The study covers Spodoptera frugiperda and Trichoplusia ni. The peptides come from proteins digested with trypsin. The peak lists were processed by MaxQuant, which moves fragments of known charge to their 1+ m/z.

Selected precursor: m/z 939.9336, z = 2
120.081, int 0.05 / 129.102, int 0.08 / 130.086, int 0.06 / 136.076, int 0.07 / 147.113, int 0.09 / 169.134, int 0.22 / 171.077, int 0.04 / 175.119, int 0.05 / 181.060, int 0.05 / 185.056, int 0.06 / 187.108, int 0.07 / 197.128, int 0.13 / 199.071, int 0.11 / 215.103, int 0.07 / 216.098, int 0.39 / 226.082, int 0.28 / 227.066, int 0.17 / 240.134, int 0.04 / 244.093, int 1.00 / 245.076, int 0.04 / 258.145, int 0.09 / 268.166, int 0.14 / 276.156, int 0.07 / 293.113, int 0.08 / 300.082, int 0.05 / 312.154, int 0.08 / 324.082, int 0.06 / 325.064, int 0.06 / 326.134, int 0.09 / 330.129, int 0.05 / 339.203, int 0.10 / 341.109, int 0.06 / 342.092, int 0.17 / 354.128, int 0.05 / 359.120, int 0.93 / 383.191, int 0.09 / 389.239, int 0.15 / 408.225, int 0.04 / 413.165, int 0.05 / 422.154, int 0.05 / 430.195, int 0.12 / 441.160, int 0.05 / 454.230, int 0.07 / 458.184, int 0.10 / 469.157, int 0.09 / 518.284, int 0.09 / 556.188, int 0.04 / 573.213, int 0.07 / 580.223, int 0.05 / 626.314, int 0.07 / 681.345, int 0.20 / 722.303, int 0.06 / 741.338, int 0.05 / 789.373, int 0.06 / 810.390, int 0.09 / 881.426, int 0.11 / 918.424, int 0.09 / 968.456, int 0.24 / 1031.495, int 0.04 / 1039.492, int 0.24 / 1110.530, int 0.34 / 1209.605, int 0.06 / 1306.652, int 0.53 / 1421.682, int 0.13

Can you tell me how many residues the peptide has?
17 residues.

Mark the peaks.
{"y1 +K": 147.113, "y2 +E": 276.156, "y3 +L": 389.239, "y4 +E": 518.284, "y5 +Y": 681.345, "y6 +E": 810.390, "y7 +A": 881.426, "y8 +S": 968.456, "y9 +A": 1039.492, "y10 +A": 1110.530, "y11 +V": 1209.605, "y12 +P": 1306.652, "y13 +D": 1421.682, "b2 +NE": 244.093, "b3 +D": 359.120, "b4 +V": 458.184, "b5 +D": 573.213, "y1-18": 129.102, "y1-17": 130.086, "y2-18": 258.145, "b2-18": 226.082, "b2-17": 227.066, "b3-18": 341.109, "b3-17": 342.092, "b4-17": 441.160, "b5-17": 556.188, "a2": 216.098, "a4": 430.195, "internal PV-28": 169.134, "internal DV-28": 187.108, "internal PV": 197.128, "internal DV": 215.103, "internal ED": 245.076, "internal PVA": 268.166, "internal EY": 293.113, "internal VDP": 312.154, "internal DVD": 330.129, "internal PVAA": 339.203, "internal DPVA": 383.191, "internal EYE": 422.154, "imm. Y": 136.076}

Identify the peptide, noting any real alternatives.
NEDVDPVAASAEYELEK
Estimated probability: 0.99